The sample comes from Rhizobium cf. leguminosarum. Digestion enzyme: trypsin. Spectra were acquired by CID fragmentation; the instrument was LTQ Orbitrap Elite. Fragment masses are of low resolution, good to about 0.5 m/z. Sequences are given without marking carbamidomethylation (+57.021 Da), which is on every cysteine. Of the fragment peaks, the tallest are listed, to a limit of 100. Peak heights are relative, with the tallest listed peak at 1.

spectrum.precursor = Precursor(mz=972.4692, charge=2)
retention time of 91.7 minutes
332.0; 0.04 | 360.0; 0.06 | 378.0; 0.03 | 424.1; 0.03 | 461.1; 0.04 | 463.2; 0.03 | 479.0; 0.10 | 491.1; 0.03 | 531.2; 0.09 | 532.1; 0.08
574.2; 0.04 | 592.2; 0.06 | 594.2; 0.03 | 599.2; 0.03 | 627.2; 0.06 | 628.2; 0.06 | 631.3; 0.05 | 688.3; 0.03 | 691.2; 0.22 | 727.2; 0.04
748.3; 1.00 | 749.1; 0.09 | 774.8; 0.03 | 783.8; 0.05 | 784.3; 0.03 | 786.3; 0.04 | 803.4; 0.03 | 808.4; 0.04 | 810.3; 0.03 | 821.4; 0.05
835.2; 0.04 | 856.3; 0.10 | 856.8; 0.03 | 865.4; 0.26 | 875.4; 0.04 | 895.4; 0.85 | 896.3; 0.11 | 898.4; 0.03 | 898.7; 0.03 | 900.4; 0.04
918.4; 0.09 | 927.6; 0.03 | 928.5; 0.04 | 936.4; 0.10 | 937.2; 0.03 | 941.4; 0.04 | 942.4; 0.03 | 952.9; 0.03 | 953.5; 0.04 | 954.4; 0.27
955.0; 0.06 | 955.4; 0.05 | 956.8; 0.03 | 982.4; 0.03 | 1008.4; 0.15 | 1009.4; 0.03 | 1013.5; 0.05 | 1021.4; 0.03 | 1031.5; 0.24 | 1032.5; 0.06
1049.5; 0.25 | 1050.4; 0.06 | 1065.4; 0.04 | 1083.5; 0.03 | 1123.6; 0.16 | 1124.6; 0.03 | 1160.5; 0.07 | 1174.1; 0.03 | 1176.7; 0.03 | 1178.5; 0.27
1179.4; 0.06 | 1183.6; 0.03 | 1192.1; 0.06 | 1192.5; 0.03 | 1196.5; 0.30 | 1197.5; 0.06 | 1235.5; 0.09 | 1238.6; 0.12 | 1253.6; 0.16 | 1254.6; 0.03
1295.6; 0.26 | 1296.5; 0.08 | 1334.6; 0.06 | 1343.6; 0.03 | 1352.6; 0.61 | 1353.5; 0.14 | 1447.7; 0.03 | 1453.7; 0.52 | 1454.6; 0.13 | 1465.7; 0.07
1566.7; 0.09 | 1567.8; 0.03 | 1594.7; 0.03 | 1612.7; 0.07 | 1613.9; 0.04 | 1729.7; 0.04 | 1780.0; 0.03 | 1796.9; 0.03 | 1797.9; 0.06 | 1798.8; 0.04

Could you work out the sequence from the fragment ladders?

Charge 2+ and m/z 972.4692 put the neutral mass of the precursor at 1942.924 Da.

y ladder (C-terminus first), start = water + proton (19.018):
y(n) 479.0: +460.0 = unidentified residues
y(n) 594.2: +115.2 = D
y(n) 691.2: +97.0 = P
y(n) 748.3: +57.1 = G
y(n) 895.4: +147.1 = F
y(n) 1008.4: +113.0 = L/I
y(n) 1123.6: +115.2 = D
y(n) 1238.6: +115.0 = D
y(n) 1295.6: +57.0 = G
y(n) 1352.6: +57.0 = G
y(n) 1453.7: +101.1 = T
y(n) 1566.7: +113.0 = L/I
y(n) 1729.7: +163.0 = Y
Difference between MH+ and the last y ion: 214.2 = a gap consistent with D + V, or L/I + T

b series, read from the N-terminus, starting from a proton (1.007):
b(n) 821.4: +820.4 = unidentified residues
b(n) 936.4: +115.0 = D
b(n) 1049.5: +113.1 = L/I
b(n) 1196.5: +147.0 = F
b(n) 1253.6: +57.1 = G
b(n) 1465.7: +212.1 = a gap consistent with D + P, or L/I + V
b(n) 1612.7: +147.0 = F
End of the b ladder to MH+ - H2O: 313.2 = unidentified residues

Reading, N- to C-terminus: {214.2}YLTGGDDLFGPDF{313.2} (unresolved stretches are given as masses). I and L are not distinguished.

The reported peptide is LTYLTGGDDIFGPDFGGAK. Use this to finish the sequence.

LT weighs 214.132, for the gap of 214.2.
GGAK weighs 313.175, for the gap of 313.2.
Whole peptide: calculated 1942.931 Da, measured 1942.924.

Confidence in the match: firm, 99%
Assignments: 461.1 (y5-H2O), 463.2 (a4), 479.0 (y5), 574.2 (b5-H2O), 594.2 (y6), 631.3 (b6-H2O), 688.3 (b7-H2O), 691.2 (y7), 748.3 (y8), 749.1 (y8 isotope), 803.4 (b8-H2O), 821.4 (b8), 856.3 (y17-H2O++), 865.4 (y17++), 895.4 (y9), 896.3 (y9 isotope), 918.4 (b9-H2O), 936.4 (b9), 937.2 (b9 isotope), 1008.4 (y10), 1009.4 (y10 isotope), 1031.5 (b10-H2O), 1032.5 (b10-H2O isotope), 1049.5 (b10), 1050.4 (b10 isotope), 1123.6 (y11), 1124.6 (y11 isotope), 1178.5 (b11-H2O), 1179.4 (b11-H2O isotope), 1196.5 (b11), 1197.5 (b11 isotope), 1235.5 (b12-H2O), 1238.6 (y12), 1253.6 (b12), 1254.6 (b12 isotope), 1295.6 (y13), 1296.5 (y13 isotope), 1334.6 (y14-H2O), 1352.6 (y14), 1353.5 (y14 isotope), 1453.7 (y15), 1454.6 (y15 isotope), 1465.7 (b14), 1566.7 (y16), 1567.8 (y16 isotope), 1594.7 (b15-H2O), 1612.7 (b15), 1613.9 (b15 isotope), 1729.7 (y17)